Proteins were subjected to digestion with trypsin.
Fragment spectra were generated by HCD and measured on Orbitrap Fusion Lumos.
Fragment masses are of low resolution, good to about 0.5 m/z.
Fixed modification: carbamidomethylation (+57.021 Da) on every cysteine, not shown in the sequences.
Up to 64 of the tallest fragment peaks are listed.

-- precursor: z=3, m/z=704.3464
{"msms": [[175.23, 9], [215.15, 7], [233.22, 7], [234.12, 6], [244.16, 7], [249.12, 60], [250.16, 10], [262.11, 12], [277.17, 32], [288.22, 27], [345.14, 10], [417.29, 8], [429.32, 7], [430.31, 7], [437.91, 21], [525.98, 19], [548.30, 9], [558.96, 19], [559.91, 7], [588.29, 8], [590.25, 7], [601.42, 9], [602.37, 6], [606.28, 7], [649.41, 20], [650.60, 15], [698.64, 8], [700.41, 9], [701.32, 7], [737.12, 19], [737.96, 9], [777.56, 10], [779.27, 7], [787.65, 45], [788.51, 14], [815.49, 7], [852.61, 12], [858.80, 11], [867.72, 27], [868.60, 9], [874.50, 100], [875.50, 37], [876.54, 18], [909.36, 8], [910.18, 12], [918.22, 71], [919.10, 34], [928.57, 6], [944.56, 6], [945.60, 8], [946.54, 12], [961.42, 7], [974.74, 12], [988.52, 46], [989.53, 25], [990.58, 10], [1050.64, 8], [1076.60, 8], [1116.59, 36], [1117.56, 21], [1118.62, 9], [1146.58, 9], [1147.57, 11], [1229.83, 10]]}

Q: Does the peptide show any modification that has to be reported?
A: Modifications to report: none.

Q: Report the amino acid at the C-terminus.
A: R, that is, arginine.

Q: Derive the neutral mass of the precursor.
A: Multiplying (m/z − 1.00728) by 3 gives a neutral mass of 2110.017 Da.

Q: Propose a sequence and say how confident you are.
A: YLTCTGDAIKNPQTMEIR
ID confidence: confident

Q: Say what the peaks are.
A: 175.23 (y1), 288.22 (y2), 417.29 (y3), 548.30 (y4), 649.41 (y5), 777.56 (y6), 874.50 (y7), 437.91 (y7++), 988.52 (y8), 1116.59 (y9), 558.96 (y9++), 1229.83 (y10), 737.12 (y13++), 787.65 (y14++), 867.72 (y15++), 918.22 (y16++), 974.74 (y17++), 277.17 (b2), 249.12 (a2), 698.64 (precursor-H2O+++), 875.50 (y7 13C), 989.53 (y8 13C), 1117.56 (y9 13C)